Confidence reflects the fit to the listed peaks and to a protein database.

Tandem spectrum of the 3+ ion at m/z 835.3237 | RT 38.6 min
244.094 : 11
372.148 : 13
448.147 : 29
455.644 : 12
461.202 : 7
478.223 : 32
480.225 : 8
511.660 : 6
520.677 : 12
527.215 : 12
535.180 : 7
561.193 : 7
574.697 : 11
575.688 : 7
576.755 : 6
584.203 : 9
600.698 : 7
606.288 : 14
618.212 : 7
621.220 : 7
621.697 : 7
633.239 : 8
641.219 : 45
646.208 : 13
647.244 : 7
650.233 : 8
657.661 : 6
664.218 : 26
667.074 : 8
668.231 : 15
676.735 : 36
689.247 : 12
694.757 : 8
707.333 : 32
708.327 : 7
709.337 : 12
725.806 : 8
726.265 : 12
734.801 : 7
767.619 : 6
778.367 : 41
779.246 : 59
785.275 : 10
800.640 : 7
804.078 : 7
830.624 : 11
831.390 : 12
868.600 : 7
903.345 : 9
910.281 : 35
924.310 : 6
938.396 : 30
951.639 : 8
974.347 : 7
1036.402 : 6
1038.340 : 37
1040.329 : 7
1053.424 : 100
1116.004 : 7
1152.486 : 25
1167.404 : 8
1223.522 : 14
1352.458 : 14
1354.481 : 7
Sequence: NADM[Oxidation]SEDMQQDAVDC[Carbamidomethyl]ATQAMEK - confident
Modified residues: oxidation on M4 and carbamidomethylation on C15
Elemental formula: C95H154N28O43S4
Error: -4.6 ppm
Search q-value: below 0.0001
Fragment matches:
ion	m/z
QQD internal	372.148
b4	448.147
y4-NH3	461.202
y4	478.223
y9++	527.215
b5	535.180
y10++	576.755
y5	606.288
b6-H2O	646.208
b6	664.218
y6	707.333
y7	778.367
b7	779.246
b8	910.281
y8	938.396
b9-CH4SO	974.347
y9-NH3	1036.402
b9	1038.340
y9	1053.424
y10	1152.486
y11	1223.522
b12	1352.458

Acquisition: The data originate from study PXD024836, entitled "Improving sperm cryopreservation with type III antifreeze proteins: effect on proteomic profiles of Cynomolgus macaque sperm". Sample details: organism: Macaca fascicularis; material: sperm. Peptides were produced with trypsin as the protease. Instrument used: timsTOF Pro.